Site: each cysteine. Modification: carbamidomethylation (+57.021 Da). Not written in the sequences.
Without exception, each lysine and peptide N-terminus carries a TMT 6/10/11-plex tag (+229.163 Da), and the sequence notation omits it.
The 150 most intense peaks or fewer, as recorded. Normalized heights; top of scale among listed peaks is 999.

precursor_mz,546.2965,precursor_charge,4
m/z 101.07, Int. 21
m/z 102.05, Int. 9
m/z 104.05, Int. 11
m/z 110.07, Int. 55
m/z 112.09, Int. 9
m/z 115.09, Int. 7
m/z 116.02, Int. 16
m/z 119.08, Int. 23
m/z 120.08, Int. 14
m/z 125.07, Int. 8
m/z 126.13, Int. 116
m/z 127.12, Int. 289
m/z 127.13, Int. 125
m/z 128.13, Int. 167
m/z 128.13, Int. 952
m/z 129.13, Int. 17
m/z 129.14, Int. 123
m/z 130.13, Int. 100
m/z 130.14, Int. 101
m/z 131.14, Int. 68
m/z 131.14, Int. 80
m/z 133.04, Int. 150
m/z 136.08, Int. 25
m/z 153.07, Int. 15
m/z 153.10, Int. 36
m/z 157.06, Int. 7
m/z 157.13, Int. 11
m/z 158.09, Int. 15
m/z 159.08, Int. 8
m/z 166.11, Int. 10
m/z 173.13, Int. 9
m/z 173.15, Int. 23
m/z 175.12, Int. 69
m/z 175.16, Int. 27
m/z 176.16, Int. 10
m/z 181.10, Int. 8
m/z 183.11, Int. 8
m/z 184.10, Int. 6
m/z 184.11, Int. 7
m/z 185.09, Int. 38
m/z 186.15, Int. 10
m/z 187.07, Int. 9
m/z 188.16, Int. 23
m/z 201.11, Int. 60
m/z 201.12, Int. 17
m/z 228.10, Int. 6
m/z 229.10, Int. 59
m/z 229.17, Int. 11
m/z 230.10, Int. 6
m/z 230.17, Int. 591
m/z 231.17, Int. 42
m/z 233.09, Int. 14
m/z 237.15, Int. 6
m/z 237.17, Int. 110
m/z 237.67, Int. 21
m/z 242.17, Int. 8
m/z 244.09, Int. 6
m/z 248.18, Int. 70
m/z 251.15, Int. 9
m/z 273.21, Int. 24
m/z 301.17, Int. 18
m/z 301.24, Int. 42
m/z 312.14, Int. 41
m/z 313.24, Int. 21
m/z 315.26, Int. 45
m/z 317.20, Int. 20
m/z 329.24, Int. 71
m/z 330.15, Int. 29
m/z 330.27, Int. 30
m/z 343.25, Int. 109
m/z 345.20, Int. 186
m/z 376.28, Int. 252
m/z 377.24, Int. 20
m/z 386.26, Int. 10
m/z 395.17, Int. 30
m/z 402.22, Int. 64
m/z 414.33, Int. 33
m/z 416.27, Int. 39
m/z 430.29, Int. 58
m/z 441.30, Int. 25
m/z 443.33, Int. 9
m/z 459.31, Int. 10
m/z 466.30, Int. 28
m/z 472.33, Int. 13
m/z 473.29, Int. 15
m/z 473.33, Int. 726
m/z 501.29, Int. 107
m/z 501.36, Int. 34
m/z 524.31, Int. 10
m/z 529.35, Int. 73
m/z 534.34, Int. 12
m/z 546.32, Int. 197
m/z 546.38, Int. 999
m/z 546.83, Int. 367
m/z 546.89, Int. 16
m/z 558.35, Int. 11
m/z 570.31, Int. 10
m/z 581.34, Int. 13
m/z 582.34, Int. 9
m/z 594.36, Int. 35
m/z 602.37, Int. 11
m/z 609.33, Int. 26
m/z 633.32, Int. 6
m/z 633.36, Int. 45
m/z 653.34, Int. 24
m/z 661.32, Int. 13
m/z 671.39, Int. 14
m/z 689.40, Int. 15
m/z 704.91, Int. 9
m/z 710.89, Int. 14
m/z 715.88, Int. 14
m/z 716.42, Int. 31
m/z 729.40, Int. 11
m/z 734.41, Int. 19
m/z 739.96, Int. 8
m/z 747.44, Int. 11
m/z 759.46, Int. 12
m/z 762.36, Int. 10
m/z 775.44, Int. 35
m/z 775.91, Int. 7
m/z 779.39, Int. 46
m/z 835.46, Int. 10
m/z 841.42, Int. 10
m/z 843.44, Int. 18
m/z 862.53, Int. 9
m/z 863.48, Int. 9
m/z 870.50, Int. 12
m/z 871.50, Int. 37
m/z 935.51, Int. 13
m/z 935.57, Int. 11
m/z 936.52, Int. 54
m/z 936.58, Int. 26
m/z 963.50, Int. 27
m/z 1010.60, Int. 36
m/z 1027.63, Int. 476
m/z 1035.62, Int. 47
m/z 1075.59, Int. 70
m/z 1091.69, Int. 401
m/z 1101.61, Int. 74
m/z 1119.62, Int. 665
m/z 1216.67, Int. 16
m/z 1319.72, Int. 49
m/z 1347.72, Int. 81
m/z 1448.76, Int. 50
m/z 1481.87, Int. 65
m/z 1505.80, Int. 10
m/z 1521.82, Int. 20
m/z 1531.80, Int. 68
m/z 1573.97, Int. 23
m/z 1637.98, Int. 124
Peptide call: DGVCTKPMTTCPK (almost certain)
Modifications: only the fixed ones
Molecular formula: C84[13C]12H163N20[15N]3O27S3
Calculated mass: 2181.1565 Da
Intensity explained: 53%
Source protein: Mucin-5AC (MUC5AC, P98088)
Species: Homo sapiens
Observed mass: 2181.157 Da
Assignments: 376.28 y1+; 473.33 y2+; 237.17 y2++; 633.36 y3+; 734.41 y4+; 835.46 y5+; 345.20 b1+; 402.22 b2+; 501.29 b3+; 661.32 b4+; 762.36 b5+; 1119.62 b6+; 1216.67 b7+; 1347.72 b8+; 1448.76 b9+; 1101.61 b6-H2O+; 715.88 b9-H2O++; 1531.80 b10-H2O+; 317.20 a1+; 473.29 a3+; 633.32 a4+; 1319.72 a8+; 312.14 internal PMT-H2O; 330.15 internal PMT; 104.05 immonium M; 133.04 immonium C(cam); 230.17 whole tag; 126.13 tag reporter; 127.12 tag reporter; 127.13 tag reporter; 128.13 tag reporter; 128.13 tag reporter; 129.13 tag reporter; 129.14 tag reporter; 130.13 tag reporter; 130.14 tag reporter; 131.14 tag reporter; 131.14 tag reporter; 231.17 whole tag iso1; 237.67 y2++ iso1

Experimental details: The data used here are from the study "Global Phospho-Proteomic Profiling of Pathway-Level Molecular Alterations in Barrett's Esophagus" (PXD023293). Taxonomy: Homo sapiens. Recorded for this sample: material: esophageal biopsy; multiplexed: Barrett's esophagus, paired adjacent normal and non-Barrett's control biopsies. The proteins had been digested by trypsin. Instrument: Q Exactive HF-X. Note that fragments of known charge are reported as if singly charged.